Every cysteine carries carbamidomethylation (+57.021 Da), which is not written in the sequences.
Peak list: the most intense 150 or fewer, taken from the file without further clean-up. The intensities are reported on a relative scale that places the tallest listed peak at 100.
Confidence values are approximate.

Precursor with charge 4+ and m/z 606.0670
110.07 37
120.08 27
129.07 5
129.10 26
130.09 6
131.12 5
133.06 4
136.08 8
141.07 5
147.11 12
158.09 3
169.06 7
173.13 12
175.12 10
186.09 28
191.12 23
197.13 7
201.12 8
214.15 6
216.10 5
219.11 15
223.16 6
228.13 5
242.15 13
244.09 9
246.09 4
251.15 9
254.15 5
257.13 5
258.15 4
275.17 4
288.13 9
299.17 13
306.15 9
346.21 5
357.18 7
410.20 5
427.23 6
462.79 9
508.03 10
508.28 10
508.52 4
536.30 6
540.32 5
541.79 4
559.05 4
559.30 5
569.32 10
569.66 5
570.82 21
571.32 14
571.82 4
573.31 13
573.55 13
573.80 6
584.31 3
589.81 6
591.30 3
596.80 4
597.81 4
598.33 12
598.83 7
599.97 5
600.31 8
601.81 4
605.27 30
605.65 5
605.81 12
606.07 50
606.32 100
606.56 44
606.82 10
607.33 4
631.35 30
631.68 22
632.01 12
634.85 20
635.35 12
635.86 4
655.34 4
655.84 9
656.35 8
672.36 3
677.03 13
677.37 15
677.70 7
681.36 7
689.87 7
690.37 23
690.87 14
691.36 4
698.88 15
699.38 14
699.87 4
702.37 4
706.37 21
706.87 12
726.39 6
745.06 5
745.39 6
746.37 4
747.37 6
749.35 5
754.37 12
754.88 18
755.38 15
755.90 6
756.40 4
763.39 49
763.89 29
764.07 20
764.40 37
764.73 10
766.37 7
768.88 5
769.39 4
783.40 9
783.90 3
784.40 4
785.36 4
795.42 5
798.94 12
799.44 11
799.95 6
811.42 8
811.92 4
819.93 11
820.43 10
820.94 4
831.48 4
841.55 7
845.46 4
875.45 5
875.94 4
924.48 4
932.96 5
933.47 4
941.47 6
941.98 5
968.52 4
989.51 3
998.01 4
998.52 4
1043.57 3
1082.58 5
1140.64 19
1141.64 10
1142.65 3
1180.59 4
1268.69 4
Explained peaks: 147.11 y1; 275.17 y2; 346.21 y3; 726.39 y6; 968.52 y8; 1082.58 y9; 541.79 y9++; 598.33 y10++; 655.84 y11++; 706.37 y12++; 763.39 y13++; 819.93 y14++; 941.47 y16++; 998.01 y17++; 186.09 b2; 299.17 b3; 427.23 b4; 540.32 b5; 655.34 b6; 783.40 b7; 129.10 y1-H2O; 130.09 y1-NH3; 258.15 y2-NH3; 589.81 y10-NH3++; 754.37 y13-H2O++; 754.88 y13-NH3++; 811.42 y14-NH3++; 875.45 y15-NH3++; 932.96 y16-NH3++; 989.51 y17-NH3++; 169.06 b2-NH3; 410.20 b4-NH3; 766.37 b7-NH3; 158.09 a2; 601.81 prec-NH3++++; 606.07 prec++++; 357.18 int QID; 110.07 Imm-H; 598.83 y10++ M+1; 606.32 prec++++ M+1; 656.35 y11++ M+1; 706.87 y12++ M+1; 755.38 y13-NH3++ M+1; 763.89 y13++ M+1; 764.40 y13++ M+2; 784.40 b7 M+1; 811.92 y14-NH3++ M+1; 820.43 y14++ M+1; 820.94 y14++ M+2; 933.47 y16-NH3++ M+1; 941.98 y16++ M+1; 998.52 y17++ M+1
Proposed peptide: ANLQIDQINTDLNLERSHAQK
How sure: near certain, 99%
Other possibilities: n/a
Molecular formula: C101H169N33O36
Theoretical neutral mass: 2420.2408 Da
Explained intensity: 43%
Cleavages seen: 16 of 20
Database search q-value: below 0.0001
Precursor neutral mass: 2420.239 Da
Order not fixed by the main ion series: A1-N2, L14-E15, R16-H18

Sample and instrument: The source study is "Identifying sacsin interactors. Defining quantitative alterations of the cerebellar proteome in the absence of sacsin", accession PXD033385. The study's record names Homo sapiens and Mus musculus. Conditions of this sample: strain: C57BL/6; material: cerebellum; genotype: wild type; extract: whole tissue lysate (8 M urea); method: Orbitrap Exploris 480. Digestion was done with trypsin. Fragmentation mode: HCD.